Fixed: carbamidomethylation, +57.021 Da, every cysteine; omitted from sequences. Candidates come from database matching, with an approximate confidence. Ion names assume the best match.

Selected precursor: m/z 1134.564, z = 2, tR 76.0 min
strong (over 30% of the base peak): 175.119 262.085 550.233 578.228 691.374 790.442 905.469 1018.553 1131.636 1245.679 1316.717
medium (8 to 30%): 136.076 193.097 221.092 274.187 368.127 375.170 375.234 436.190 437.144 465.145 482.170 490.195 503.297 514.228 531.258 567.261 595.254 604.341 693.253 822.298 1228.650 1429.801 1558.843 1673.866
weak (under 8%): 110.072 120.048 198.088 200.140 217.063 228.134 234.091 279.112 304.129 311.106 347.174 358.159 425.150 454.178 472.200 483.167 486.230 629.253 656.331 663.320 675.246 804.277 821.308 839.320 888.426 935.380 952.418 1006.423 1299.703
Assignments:
  691.374 y6+
  905.469 y8+
  1316.717 y12+
  1018.553 y9+
  790.442 y7+
  1245.679 y11+
  262.085 M[+15.9949]N internal
  175.119 y1+
  578.228 b5-NH3+
  1131.636 y10+
  1673.866 y15+
  368.127 b3+
  595.254 b5+
  1429.801 y13+
  604.341 y5+
  375.234 y3+
  482.170 b4+
  375.170 M[+15.9949]NI internal
  567.261 a5+
  136.076 immonium Y
  221.092 b2+
  503.297 y4+
  1558.843 y14+
  531.258 b5-CH4SO+
  490.195 M[+15.9949]NID internal
  274.187 y2+
  465.145 b4-NH3+
  822.298 b7-NH3+
  193.097 a2+
  1228.650 y11-NH3+
  693.253 b6-NH3+
  228.134 NI internal
  454.178 a4+
  839.320 b7+
  311.106 YM[+15.9949] internal
  425.150 YM[+15.9949]N internal
  304.129 b3-CH4SO+
  234.091 M[+15.9949]N-CO internal
  358.159 IDE internal
  935.380 b8-NH3+
  200.140 NI-CO internal
  821.308 b7-H2O+
  1006.423 b9-NH3+
  472.200 NIDE internal
Assignment: GYM[+15.9949]NIDELANLLDVSTQTVR (0.99)
Mods: oxidation on M3
Monoisotopic mass: 2267.1104 Da
Cleavages seen: 18 of 19
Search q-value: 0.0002
Stretches of unproven order: G1-Y2

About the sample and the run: The protease here was trypsin. For these measurements the instrument was Q Exactive HF and fragmentation was done by HCD.